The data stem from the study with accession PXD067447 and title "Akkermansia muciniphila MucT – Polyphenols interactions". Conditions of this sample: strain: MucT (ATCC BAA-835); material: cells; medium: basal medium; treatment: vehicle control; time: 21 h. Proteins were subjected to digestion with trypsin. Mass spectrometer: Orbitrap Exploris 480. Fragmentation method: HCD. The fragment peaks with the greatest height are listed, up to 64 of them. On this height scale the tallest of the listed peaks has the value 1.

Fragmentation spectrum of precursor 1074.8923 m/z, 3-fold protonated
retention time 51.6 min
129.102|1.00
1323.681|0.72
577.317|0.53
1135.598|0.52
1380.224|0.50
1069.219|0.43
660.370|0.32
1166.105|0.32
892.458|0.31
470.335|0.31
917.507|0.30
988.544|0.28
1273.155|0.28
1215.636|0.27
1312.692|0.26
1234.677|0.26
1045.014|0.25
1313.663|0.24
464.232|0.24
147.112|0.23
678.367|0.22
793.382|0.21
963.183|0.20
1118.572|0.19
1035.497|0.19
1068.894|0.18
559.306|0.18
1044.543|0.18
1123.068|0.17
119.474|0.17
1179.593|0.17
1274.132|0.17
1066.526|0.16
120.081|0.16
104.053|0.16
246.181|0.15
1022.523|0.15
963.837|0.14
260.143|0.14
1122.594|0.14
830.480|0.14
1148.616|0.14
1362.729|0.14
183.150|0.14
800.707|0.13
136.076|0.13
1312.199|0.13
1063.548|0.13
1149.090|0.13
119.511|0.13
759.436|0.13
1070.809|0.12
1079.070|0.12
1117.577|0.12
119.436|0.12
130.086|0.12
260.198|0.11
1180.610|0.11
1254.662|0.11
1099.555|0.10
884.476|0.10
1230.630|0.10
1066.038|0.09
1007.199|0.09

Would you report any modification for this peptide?
No, nothing to report.

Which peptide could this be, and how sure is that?
FGMKLTDVSSIFENSGFKVFASAVSNGGVVK
How sure: confident, 99%

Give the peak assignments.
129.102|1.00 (y1-H2O)
1323.681|0.72 (y26^2+)
577.317|0.53 (b5)
1135.598|0.52 (y12)
1380.224|0.50 (y27^2+)
1069.219|0.43 (parent-NH3^3+)
660.370|0.32 (y7)
1166.105|0.32 (y23^2+)
892.458|0.31 (b8)
470.335|0.31 (n/a)
917.507|0.30 (y10)
988.544|0.28 (y11)
1273.155|0.28 (y25^2+)
1215.636|0.27 (y24^2+)
1312.692|0.26 (n/a)
1234.677|0.26 (y13)
1045.014|0.25 (n/a)
1313.663|0.24 (n/a)
464.232|0.24 (b4)
147.112|0.23 (y1)
678.367|0.22 (b6)
793.382|0.21 (b7)
963.183|0.20 (y28^3+)
1118.572|0.19 (y12-NH3)
1035.497|0.19 (n/a)
1068.894|0.18 (parent-H2O^3+)
559.306|0.18 (b5-H2O)
1044.543|0.18 (b19^2+)
1123.068|0.17 (n/a)
119.474|0.17 (n/a)
1179.593|0.17 (b11)
1274.132|0.17 (n/a)
1066.526|0.16 (b10)
120.081|0.16 (imm. F)
104.053|0.16 (imm. M)
246.181|0.15 (y2)
1022.523|0.15 (y20^2+)
963.837|0.14 (n/a)
260.143|0.14 (internal MK)
1122.594|0.14 (y22^2+)
830.480|0.14 (y9)
1148.616|0.14 (n/a)
1362.729|0.14 (n/a)
183.150|0.14 (n/a)
800.707|0.13 (n/a)
136.076|0.13 (n/a)
1312.199|0.13 (n/a)
1063.548|0.13 (n/a)
1149.090|0.13 (n/a)
119.511|0.13 (n/a)
759.436|0.13 (y8)
1070.809|0.12 (n/a)
1079.070|0.12 (y21^2+)
1117.577|0.12 (n/a)
119.436|0.12 (n/a)
130.086|0.12 (y1-NH3)
260.198|0.11 (n/a)
1180.610|0.11 (n/a)
1254.662|0.11 (n/a)
1099.555|0.10 (n/a)
884.476|0.10 (y18^2+)
1230.630|0.10 (n/a)
1066.038|0.09 (n/a)
1007.199|0.09 (n/a)